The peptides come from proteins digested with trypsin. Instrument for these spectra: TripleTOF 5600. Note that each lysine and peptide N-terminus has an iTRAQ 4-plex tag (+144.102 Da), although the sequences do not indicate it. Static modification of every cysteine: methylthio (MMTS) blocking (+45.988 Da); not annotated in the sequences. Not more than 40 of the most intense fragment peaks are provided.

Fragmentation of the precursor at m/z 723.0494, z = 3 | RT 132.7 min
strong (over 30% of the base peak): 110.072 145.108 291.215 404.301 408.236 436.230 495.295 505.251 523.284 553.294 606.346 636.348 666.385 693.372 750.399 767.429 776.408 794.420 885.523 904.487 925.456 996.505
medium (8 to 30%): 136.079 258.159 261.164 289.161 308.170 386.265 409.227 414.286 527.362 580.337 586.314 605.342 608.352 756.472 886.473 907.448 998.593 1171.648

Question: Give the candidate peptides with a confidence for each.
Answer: GSFSLGTMAPGIHTICIK, probability 0.99

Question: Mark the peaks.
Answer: {"y1": 291.215, "y5": 767.429, "b7-H2O": 776.408, "b4-H2O": 505.251, "immonium H": 110.072, "y3": 553.294, "y4": 666.385, "b7": 794.420, "b6": 693.372, "y6": 904.487, "b9": 996.505, "b5": 636.348, "b8": 925.456, "b3": 436.230, "y2": 404.301, "intact tag": 145.108, "y5-NH3": 750.399, "a3": 408.236, "y9": 1171.648, "b2": 289.161, "b8-H2O": 907.448, "a5": 608.352, "y6-H2O": 886.473, "a2": 261.164, "int(GIH)": 308.170}

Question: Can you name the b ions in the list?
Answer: b2, b3, b5, b6, b7, b8 and b9.

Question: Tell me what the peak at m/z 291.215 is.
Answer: At m/z 291.215: y1, corresponding to the last residue (K), charge 1+.

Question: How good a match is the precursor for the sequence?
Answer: m/z calculated: 723.0487. Resulting error: +1.0 ppm.